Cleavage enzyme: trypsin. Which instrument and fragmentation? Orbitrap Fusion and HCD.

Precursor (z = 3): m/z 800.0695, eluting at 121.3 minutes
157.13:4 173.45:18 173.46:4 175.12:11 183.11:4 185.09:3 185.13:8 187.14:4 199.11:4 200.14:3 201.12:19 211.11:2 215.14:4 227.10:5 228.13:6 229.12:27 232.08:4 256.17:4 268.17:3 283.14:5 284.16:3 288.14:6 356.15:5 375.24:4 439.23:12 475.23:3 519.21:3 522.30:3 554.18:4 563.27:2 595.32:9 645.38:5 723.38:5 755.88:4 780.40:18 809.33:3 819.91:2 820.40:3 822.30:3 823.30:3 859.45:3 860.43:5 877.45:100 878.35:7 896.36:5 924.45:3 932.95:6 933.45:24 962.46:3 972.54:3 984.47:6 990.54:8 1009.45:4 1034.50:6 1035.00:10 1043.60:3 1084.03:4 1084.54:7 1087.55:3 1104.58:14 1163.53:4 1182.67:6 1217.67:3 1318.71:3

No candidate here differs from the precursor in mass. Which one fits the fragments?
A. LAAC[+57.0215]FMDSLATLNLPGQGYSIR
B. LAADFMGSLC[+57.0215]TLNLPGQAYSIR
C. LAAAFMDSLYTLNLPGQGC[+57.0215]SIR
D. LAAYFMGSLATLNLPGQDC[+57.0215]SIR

LAAC[+57.0215]FMDSLATLNLPGQGYSIR, candidate A. Totals of matched b and y ions: 17 for A, 4 for B, 4 for C and 4 for D.

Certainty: 99%
Annotation: 175.12 (y1 +R); 375.24 (y3 +SI); 595.32 (y5 +GY); 723.38 (y6 +Q); 780.40 (y7 +G); 877.45 (y8 +P); 439.23 (y8(2+)); 990.54 (y9 +L); 1104.58 (y10 +N); 1217.67 (y11 +L); 1318.71 (y12 +T); 185.13 (b2 +LA); 256.17 (b3 +A); 563.27 (b5 +C[+57.0215]F); 809.33 (b7 +MD); 896.36 (b8 +S); 1009.45 (b9 +L); 859.45 (y8-H2O); 860.43 (y8-NH3); 972.54 (y9-H2O); 1087.55 (y10-NH3); 878.35 (b8-H2O); 1163.53 (b11-H2O); 157.13 (a2); 183.11 (int(SL-H2O)); 187.14 (int(TL-CO)); 200.14 (int(LN-CO)); 201.12 (int(SL)); 215.14 (int(TL)); 228.13 (int(LN)); 232.08 (int(AC[+57.0215])); 268.17 (int(LPG)); 283.14 (int(PGQ)); 554.18 (int(C[+57.0215]FMD))